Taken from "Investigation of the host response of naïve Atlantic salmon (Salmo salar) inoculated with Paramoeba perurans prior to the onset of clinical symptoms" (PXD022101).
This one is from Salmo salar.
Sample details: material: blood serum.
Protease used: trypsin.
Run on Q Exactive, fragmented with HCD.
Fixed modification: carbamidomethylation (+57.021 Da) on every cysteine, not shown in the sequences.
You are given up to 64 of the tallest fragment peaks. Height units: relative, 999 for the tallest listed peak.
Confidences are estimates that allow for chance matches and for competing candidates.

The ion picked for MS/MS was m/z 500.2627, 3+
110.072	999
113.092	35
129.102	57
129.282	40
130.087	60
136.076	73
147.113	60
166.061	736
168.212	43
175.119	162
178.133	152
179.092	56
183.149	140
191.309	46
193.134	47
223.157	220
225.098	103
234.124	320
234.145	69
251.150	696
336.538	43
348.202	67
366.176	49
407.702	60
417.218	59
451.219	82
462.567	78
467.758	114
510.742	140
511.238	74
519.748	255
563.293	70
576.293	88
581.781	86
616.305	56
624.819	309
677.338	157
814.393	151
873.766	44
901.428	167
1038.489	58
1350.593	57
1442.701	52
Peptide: IHPLHSHNSAMVR, very strong
Chemical formula: C64H103N23O17S
Precursor error: +2.6 ppm
Share of listed intensity explained: 62%
Precursor neutral mass: 1497.766 Da
Fragment annotation:
mz,ion
175.119,y1+
563.293,y5+
677.338,y6+
814.393,y7+
407.702,y7++
901.428,y8+
451.219,y8++
1038.489,y9+
519.748,y9++
576.293,y10++
624.819,y11++
462.567,y12+++
251.150,b2+
348.202,b3+
510.742,y9-H2O++
511.238,y9-NH3++
616.305,y11-NH3++
223.157,a2+
225.098,int HS
110.072,immonium H